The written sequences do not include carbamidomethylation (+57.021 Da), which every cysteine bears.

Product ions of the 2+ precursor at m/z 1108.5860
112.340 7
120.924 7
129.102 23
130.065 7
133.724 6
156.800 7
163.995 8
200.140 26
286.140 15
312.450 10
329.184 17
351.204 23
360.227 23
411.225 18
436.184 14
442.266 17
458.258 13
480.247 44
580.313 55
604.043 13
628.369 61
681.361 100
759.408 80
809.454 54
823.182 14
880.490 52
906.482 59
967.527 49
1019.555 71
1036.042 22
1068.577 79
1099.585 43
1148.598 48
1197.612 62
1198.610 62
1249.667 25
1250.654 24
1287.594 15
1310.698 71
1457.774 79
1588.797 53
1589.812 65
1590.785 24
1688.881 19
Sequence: AKELSVMFIETSAKTGYNVK
Match probability: 0.99
PTMs: none
Elemental formula: C99H162N24O31S
Calculated mass: 2215.1559 Da
Bonds covered: 14 of 19
Protein match: Ras-related protein Rab-6B (RAB6B, Q9NRW1)
Species: Homo sapiens
Observed mass: 2215.157 Da
Fragment annotation:
- y3, 360.227
- y5, 580.313
- y6, 681.361
- y7, 809.454
- y8, 880.490
- y9, 967.527
- y10, 1068.577
- y11, 1197.612
- y12, 1310.698
- y13, 1457.774
- y14, 1588.797
- b2, 200.140
- b3, 329.184
- b4, 442.266
- b6, 628.369
- b7, 759.408
- b8, 906.482
- b9, 1019.555
- b10, 1148.598
- b11, 1249.667
- y1-H2O, 129.102
- prec-H2O++, 1099.585
- int TGYN, 436.184
- y11 isotope, 1198.610
- y14 isotope, 1589.812

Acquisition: The sample was taken from Homo sapiens. The digestion used trypsin. Tandem mass spectra were obtained by HCD.